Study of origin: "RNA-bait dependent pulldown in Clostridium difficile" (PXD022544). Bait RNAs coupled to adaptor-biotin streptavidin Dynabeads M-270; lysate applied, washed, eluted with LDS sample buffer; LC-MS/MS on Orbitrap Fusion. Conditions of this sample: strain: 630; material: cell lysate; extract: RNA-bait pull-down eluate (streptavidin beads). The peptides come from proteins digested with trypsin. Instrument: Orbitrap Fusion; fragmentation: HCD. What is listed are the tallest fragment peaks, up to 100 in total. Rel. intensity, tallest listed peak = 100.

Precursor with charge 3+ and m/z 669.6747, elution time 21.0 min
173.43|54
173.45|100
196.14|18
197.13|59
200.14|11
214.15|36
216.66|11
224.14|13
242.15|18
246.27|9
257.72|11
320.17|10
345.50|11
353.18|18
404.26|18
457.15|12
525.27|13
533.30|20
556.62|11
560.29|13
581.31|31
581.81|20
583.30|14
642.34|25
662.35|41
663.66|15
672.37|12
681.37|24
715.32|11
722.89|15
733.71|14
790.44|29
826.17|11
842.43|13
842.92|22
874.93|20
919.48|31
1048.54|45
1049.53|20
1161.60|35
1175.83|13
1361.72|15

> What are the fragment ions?
y3 +KTR at 404.26, y4 +E at 533.30, y5 +E at 662.35, y6 +K at 790.44, y7 +E at 919.48, y8 +E at 1048.54, y9 +I at 1161.60, y9++ at 581.31, y11 +SI at 1361.72, y11++ at 681.37, b2 +QI at 242.15, y11-H2O++ at 672.37, y14-NH3++ at 874.93, b2-H2O at 224.14, b3-NH3 at 353.18, b6-H2O at 715.32, a2 at 214.15, precursor-H2O+++ at 663.66

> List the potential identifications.
QIQEM[Oxidation]SIIEEKEEKTR
Estimated probability: 0.99

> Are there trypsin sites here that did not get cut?
Yes: after K11 and K14 (2 in all).

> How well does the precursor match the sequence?
theoretical_mz=669.6736; error=+1.6 ppm.

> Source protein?
ABC-type transport system, ATP-binding protein (CD630_01700, Q18CQ9), residues 540 to 555.

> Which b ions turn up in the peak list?
b2.